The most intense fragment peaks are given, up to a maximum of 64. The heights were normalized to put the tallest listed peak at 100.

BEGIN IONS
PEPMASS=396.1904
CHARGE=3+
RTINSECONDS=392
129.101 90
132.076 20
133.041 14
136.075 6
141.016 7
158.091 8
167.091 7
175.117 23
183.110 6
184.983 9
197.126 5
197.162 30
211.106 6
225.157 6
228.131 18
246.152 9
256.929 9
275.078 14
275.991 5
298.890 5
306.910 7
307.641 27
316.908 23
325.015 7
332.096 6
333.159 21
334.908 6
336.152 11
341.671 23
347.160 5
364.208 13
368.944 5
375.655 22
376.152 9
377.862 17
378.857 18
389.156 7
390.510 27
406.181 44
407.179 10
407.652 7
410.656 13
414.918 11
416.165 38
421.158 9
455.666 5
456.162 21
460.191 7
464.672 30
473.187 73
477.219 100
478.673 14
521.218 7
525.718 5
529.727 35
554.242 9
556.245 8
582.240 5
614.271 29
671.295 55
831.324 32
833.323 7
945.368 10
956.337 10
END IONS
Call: KINC[+57.0215]GHAC[+57.0215]AR 99%
Modified residues: carbamidomethylation on C4 and carbamidomethylation on C8 | Molecular formula: C46H79N19O14S2 | Monoisotopic mass: 1185.5495 Da | Precursor error: -0.1 ppm | Bonds covered: 9 of 9 | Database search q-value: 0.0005 | Measured neutral mass: 1185.549 Da
Explained peaks:
y1 175.12
y2 246.15
y3 406.18
y4 477.22
y5 614.27
y5 2+ 307.64
y6 671.30
y6 2+ 336.15
y7 831.32
y7 2+ 416.17
y8 945.37
y8 2+ 473.19
y9 2+ 529.73
y1-NH3 158.09
y3-NH3 389.16
y4-NH3 460.19
y7-NH3 2+ 407.65
y8-NH3 2+ 464.67
y9-NH3 2+ 521.22
b2-NH3 225.16
b5-NH3 556.25
b6-NH3 2+ 347.16
p-NH3 3+ 390.51
int. IN 228.13
int. NC[+57.0215] 275.08
int. NC[+57.0215]G 332.10
imm(C(cam)) 133.04

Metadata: The sample: organism: Nicotiana benthamiana. The digest was prepared with trypsin. Instrument: Orbitrap Exploris 480, HCD.